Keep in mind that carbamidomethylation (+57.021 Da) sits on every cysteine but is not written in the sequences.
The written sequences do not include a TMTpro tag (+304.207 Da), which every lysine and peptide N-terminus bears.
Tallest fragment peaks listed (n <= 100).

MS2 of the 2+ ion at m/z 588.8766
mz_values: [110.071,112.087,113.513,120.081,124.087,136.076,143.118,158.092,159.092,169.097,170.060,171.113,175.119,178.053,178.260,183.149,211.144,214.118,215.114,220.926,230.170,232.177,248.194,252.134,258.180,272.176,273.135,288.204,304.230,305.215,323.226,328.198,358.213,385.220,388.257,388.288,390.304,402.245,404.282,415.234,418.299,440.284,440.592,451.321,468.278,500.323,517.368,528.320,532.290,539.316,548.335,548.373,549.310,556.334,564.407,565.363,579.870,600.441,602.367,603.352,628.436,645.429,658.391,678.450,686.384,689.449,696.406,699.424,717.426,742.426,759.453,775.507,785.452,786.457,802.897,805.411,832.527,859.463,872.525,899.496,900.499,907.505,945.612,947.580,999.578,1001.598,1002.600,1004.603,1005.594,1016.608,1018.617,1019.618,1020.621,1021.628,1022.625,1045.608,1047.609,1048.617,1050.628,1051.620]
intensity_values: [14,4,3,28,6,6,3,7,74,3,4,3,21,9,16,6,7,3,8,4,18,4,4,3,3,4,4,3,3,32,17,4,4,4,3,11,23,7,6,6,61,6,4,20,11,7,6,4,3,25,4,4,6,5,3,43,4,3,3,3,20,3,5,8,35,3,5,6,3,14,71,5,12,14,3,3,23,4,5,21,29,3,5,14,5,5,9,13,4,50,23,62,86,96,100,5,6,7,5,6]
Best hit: LPLFGLGR 99%
Chemical formula: C50[13C]7H94N12[15N]2O12 | Calculated monoisotopic mass: 1175.7351 Da | Backbone bonds with an ion: 6 of 7 | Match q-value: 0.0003 | Source protein: Small ribosomal subunit protein mS34 (Mrps34, Q9JIK9) | Protein positions: 71-78 | Organism: Mus musculus | Precursor neutral mass: 1175.739 Da | Order not shown by the fragments: P2-L3
Assignments:
175.119	y1
402.245	y4
549.310	y5
759.453	y7
418.299	b1
628.436	b3
775.507	b4
832.527	b5
945.612	b6
158.092	y1-NH3
215.114	y2-NH3
328.198	y3-NH3
385.220	y4-NH3
532.290	y5-NH3
742.426	y7-NH3
390.304	a1
600.441	a3
579.870	p-H2O^2
358.213	internal PLF
415.234	internal PLFG
528.320	internal PLFGL
112.087	imm. R-NH3
120.081	imm. F
305.215	tag ion

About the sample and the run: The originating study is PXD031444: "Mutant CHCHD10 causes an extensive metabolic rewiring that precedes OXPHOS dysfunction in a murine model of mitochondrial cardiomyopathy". The sample was sourced from Mus musculus. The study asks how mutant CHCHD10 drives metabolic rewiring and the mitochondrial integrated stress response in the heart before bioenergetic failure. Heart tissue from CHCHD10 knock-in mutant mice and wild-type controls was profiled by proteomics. Sample details: material: heart. Digestion enzyme: trypsin. The fragmentation method was HCD, and the measurements were made on Orbitrap Fusion Lumos.